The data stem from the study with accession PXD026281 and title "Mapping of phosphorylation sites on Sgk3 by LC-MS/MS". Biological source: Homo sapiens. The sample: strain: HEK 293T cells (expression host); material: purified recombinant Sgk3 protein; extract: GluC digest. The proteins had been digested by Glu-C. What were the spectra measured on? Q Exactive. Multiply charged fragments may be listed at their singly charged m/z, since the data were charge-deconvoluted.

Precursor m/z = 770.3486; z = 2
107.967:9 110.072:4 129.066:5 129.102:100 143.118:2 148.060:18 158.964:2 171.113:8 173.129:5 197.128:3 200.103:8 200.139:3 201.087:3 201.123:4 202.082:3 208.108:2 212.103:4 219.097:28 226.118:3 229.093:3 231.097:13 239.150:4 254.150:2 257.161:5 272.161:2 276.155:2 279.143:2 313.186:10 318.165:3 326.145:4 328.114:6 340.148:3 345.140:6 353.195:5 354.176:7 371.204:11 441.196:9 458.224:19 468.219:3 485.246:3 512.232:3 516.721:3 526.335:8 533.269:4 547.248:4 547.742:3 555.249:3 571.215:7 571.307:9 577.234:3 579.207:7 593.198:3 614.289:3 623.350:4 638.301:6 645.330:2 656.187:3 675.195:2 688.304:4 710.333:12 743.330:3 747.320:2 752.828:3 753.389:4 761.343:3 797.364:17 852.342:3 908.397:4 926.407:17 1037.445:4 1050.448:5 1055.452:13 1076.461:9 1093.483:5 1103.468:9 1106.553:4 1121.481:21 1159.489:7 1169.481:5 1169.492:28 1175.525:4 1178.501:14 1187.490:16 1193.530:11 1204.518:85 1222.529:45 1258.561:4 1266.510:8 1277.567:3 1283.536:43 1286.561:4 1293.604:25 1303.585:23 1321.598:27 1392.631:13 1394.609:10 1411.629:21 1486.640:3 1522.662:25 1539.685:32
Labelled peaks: none made
Best match: no confident match